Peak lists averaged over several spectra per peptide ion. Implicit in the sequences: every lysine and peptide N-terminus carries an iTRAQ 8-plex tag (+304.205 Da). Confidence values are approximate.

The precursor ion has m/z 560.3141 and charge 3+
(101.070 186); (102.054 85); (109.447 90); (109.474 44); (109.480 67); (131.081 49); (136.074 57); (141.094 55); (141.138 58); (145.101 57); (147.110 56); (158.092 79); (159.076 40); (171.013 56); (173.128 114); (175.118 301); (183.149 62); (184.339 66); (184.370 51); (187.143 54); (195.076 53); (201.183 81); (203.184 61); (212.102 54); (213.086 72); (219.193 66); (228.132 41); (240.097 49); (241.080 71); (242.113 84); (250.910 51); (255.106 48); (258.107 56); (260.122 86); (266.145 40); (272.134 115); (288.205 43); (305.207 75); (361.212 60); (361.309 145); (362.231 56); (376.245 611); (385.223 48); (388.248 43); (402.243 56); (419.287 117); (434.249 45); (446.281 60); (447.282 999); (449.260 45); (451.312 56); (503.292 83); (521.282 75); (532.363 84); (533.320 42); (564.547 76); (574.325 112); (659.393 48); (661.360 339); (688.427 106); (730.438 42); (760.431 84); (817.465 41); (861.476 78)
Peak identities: 102.054 Imm-E | 131.081 internal SA-CO | 158.092 y1-NH3 | 159.076 internal SA | 175.118 y1 | 228.132 internal LN | 242.113 internal SAT-H2O | 260.122 internal SAT | 272.134 y2-NH3 | 305.207 cleaved tag | 376.245 b1 | 385.223 y3-NH3 | 402.243 y3 | 419.287 a2 | 447.282 b2 | 503.292 y4 | 532.363 a3 | 574.325 y5 | 661.360 y6 | 760.431 y7 | 861.476 y8
Matches:
1. AAIQ[+0.9840]ETVSATLNR (confidence 0.99)
Molecular formula: C64[13C]7H123N20[15N]O25
Monoisotopic mass: 1677.9204 Da
Share of listed intensity explained: 56%
Bonds covered: 9 of 12
Stretches of unproven order: I3-E5, L11-N12

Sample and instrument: Sample origin: Arabidopsis thaliana. The fragmentation method was HCD.